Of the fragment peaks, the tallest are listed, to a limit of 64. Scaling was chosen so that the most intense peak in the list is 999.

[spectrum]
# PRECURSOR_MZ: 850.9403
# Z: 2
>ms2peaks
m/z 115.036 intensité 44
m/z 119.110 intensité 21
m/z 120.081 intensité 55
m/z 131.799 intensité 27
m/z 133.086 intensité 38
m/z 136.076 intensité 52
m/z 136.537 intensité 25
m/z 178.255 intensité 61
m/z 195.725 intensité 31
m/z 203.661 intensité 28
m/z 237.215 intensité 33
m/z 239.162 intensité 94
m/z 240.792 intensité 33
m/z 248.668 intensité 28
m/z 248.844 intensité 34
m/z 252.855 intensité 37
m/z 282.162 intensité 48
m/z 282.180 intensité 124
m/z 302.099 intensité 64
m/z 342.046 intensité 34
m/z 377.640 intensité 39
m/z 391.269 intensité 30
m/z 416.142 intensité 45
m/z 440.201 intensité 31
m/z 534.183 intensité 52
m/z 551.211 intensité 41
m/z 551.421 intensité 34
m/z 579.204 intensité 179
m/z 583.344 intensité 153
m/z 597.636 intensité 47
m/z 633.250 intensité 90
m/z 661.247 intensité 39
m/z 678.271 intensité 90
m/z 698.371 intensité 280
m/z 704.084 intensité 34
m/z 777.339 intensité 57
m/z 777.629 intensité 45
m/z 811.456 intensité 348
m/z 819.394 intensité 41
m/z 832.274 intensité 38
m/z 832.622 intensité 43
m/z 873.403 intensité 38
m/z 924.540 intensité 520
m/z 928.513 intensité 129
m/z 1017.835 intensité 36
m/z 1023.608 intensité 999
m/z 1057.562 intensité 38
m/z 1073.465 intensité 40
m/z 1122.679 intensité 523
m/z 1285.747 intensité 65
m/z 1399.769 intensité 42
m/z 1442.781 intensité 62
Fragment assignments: 282.180: y(2) | 583.344: y(5) | 698.371: y(6) | 811.456: y(7) | 924.540: y(8) | 1023.608: y(9) | 1122.679: y(10) | 1285.747: y(11) | 1399.769: y(12) | 302.099: b(3) | 416.142: b(4) | 579.204: b(5) | 678.271: b(6) | 777.339: b(7) | 661.247: b(6)-17 | 873.403: b(8)-17 | 551.211: a(5) | 136.076: immonium Y
Call: DGENYVVLLDSTLPR[Label:13C(6)15N(4)]
Confidence: confident, 99%
Lower-ranked matches: none
Mods: a heavy SILAC label on R15
Monoisotopic mass: 1699.8656 Da
Share of listed intensity explained: 71%
Backbone bonds with an ion: 9 of 14
Order taken from the database: D1-E3, S11-L13, P14-R15

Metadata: The sample was sourced from Homo sapiens. Conditions of this sample: strain: Jurkat T cells with heavy-labelled Raji B cells; material: PD-1-OST affinity-purified complexes from cell lysate; extract: Strep-Tactin affinity purification. Proteins were proteolysed with trypsin. Recorded on Orbitrap Fusion Lumos. Fragment m/z values are singly charged equivalents where a charge could be assigned, and as recorded otherwise.